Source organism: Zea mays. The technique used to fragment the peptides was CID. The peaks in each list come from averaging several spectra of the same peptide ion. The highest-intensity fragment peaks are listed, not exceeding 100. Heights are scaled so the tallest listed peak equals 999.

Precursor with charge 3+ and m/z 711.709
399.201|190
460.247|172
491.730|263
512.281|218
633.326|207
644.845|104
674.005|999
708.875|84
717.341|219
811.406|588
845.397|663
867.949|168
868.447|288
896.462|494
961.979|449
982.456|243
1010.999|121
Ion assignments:
674.005: y21(3+)
845.397: y9
811.406: y17(2+)
896.462: y19(2+)
961.979: y20(2+)
868.447: b9
491.730: y10(2+)
982.456: y10
717.341: y7
512.281: b5
633.326: y13(2+)
399.201: b4
460.247: y4
867.949: y18(2+)
644.845: b13(2+)
708.875: b15(2+)
ID: LPMGIGALDVALHGAAADGIDR (confidence 0.90)
PTMs: none | Molecular formula: C92H153N27O29S | Monoisotopic mass: 2132.1048 Da | Backbone bonds with an ion: 10 of 21 | Order taken from the database: G6-D9, V10-L12, G14-A15, A16-D18, G19-R22